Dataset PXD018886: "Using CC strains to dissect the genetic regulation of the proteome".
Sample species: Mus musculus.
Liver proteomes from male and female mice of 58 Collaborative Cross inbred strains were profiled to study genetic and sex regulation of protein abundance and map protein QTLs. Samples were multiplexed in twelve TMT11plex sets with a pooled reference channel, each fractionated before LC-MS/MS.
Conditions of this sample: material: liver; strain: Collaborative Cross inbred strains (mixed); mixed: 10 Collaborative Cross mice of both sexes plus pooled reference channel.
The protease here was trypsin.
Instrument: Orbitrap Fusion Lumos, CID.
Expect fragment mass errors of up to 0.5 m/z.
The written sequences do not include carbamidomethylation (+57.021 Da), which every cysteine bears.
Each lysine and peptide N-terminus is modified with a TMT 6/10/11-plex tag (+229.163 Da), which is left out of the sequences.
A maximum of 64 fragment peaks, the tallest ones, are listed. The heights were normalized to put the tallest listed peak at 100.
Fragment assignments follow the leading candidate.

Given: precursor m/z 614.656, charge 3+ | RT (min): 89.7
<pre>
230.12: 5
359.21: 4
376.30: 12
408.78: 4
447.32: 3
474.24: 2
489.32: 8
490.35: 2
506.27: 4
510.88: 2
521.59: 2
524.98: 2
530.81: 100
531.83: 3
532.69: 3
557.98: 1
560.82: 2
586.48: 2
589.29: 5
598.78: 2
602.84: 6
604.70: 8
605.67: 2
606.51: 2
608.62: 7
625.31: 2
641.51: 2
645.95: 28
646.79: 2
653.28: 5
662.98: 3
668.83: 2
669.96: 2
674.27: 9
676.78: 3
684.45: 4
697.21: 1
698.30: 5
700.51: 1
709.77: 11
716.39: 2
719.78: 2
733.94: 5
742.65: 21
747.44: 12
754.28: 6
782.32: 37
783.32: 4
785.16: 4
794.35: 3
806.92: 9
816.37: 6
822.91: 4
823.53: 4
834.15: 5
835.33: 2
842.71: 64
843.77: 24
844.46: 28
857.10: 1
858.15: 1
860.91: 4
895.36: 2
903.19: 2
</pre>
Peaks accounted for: -
Peptide matches: unknown
Measured neutral mass: 1840.946 Da